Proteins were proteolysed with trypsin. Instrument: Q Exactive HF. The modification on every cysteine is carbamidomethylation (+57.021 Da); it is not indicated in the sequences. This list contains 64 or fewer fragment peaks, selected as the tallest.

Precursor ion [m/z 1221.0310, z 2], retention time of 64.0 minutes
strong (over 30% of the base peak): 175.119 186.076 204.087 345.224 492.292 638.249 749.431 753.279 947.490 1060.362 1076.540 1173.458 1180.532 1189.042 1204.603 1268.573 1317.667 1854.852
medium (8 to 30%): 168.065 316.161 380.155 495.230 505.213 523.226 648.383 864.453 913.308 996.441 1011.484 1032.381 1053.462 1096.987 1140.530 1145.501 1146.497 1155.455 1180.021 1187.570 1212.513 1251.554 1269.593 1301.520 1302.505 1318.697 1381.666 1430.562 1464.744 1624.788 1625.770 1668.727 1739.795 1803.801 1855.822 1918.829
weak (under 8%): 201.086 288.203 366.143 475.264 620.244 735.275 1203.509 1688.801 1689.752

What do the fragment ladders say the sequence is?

With m/z 1221.0310 and charge 2+, the precursor has a neutral mass of 2440.047 Da.

Reading the y ions from the C-terminus, with water plus a proton (19.018) as the start:
y1 175.119: +156.101 = R
y2 288.203: +113.084 = L/I
y3 345.224: +57.021 = G
y4 492.292: +147.068 = F
y ion 648.383: +156.091 = a gap, perhaps R, or G + V
y ion 749.431: +101.048 = T
y ion 864.453: +115.022 = D
y ion 1011.484: +147.031 = M(+15.99)
y ion 1140.530: +129.046 = E
y ion 1268.573: +128.043 = Q
y ion 1381.666: +113.093 = L/I
y ion 1803.801: +422.135 = a stretch of undetermined residues
y ion 1918.829: +115.028 = D
Last y ion to whole peptide (MH+): 522.23 = a stretch of undetermined residues

b series, read from the N-terminus, beginning at a proton (1.007):
b ion 523.226: +522.219 = a stretch of undetermined residues
b ion 638.249: +115.023 = D
b ion 753.279: +115.030 = D
b ion 913.308: +160.029 = C(+57.02)
b ion 1060.362: +147.054 = F
b ion 1173.458: +113.096 = L/I
b ion 1301.520: +128.062 = Q
b ion 1430.562: +129.042 = E

The steps fix <522.219>DDCFLQEM[Oxidation]DT<156.091>FGLR, where a mass stands for residues that they leave open. Each L may be isoleucine.

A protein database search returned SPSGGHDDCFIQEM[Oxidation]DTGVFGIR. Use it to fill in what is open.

SPSGGH accounts for the 522.219 gap (calc. 522.219).
GV accounts for the 156.091 gap (calc. 156.090).
The peptide's calculated mass is 2440.042 Da.

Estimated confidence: 99%
Marked peaks: 175.119: y1 +R | 288.203: y2 +I | 345.224: y3 +G | 492.292: y4 +F | 648.383: y6 +GV | 749.431: y7 +T | 864.453: y8 +D | 1011.484: y9 +M[Oxidation] | 1140.530: y10 +E | 1268.573: y11 +Q | 1381.666: y12 +I | 1803.801: y15 +DCF | 1918.829: y16 +D | 523.226: b6 | 638.249: b7 +D | 753.279: b8 +D | 913.308: b9 +C | 1060.362: b10 +F | 1173.458: b11 +I | 1301.520: b12 +Q | 1430.562: b13 +E | 475.264: y4-NH3 | 947.490: y9-CH4SO | 1076.540: y10-CH4SO | 1251.554: y11-NH3 | 1464.744: y13-CH4SO | 1739.795: y15-CH4SO | 505.213: b6-H2O | 620.244: b7-H2O | 735.275: b8-H2O | 1155.455: b11-H2O | 495.230: a6 | 1032.381: a10 | 1212.513: parent-NH3²⁺